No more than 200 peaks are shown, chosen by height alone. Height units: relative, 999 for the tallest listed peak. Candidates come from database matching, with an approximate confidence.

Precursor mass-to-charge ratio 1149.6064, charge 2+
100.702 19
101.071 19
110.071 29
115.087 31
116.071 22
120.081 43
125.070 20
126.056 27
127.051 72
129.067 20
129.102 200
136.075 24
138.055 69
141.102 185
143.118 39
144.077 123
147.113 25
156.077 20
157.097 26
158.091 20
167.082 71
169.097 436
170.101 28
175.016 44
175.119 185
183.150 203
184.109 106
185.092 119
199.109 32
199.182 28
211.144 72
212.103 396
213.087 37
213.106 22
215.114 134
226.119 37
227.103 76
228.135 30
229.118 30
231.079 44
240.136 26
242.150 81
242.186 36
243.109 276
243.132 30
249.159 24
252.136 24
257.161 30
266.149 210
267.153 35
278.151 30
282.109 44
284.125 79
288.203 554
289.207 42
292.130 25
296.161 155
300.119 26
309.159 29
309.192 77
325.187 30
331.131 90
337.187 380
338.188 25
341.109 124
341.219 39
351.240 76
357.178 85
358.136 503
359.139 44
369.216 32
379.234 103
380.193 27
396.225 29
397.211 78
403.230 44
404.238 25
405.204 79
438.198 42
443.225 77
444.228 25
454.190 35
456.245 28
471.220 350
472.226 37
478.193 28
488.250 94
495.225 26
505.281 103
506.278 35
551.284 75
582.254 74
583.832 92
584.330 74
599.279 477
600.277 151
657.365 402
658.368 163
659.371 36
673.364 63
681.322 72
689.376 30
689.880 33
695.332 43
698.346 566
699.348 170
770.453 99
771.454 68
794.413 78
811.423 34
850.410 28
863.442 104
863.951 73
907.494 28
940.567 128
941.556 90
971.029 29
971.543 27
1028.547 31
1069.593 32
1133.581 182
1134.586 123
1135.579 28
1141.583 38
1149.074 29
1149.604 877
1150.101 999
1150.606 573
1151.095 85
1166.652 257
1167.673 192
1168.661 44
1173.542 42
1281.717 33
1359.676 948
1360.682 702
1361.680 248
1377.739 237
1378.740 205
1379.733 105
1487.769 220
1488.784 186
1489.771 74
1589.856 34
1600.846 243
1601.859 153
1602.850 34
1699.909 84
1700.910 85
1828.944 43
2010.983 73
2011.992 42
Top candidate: (+57.02)-NADLQVLKPEPELVYEDLR
Est. probability: 70%
Neutral mass: 2297.198 Da
Annotated peaks: 101.071 (immonium Q), 136.075 (immonium Y), 144.077 (a1), 158.091 (y1-NH3), 175.119 (y1), 199.109 (internal PE-CO), 215.114 (a2), 227.103 (internal PE), 228.135 (internal QV), 229.118 (internal DL), 242.150 (internal LQ), 242.186 (internal LK), 243.109 (b2), 243.132 (internal EL), 288.203 (y2), 289.207 (y2 13C), 341.109 (b3-NH3), 341.219 (internal LQV), 357.178 (internal DLQ), 358.136 (b3), 359.139 (b3 13C), 403.230 (y3), 443.225 (a4), 444.228 (a4 13C), 454.190 (b4-NH3), 456.245 (internal DLQV), 471.220 (b4), 472.226 (b4 13C), 582.254 (b5-NH3), 599.279 (b5), 600.277 (b5 13C), 681.322 (b6-NH3), 695.332 (y5), 698.346 (b6), 699.348 (b6 13C), 794.413 (y6), 811.423 (b7), 907.494 (y7), 971.029 (y16^2+), 1028.547 (y17^2+), 1133.581 (y9), 1134.586 (y9 13C), 1135.579 (y9 13C2), 1149.604 (precursor^2+), 1150.101 (precursor^2+ 13C), 1150.606 (precursor^2+ 13C2), 1359.676 (y11), 1360.682 (y11 13C), 1361.680 (y11 13C2), 1487.769 (y12), 1488.784 (y12 13C), 1600.846 (y13), 1601.859 (y13 13C), 1602.850 (y13 13C2), 1699.909 (y14), 1700.910 (y14 13C), 2010.983 (b17), 2011.992 (b17 13C)

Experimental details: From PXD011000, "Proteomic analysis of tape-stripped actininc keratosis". organism=Homo sapiens. Cleaved with trypsin. How were the spectra acquired? On Q Exactive, using HCD.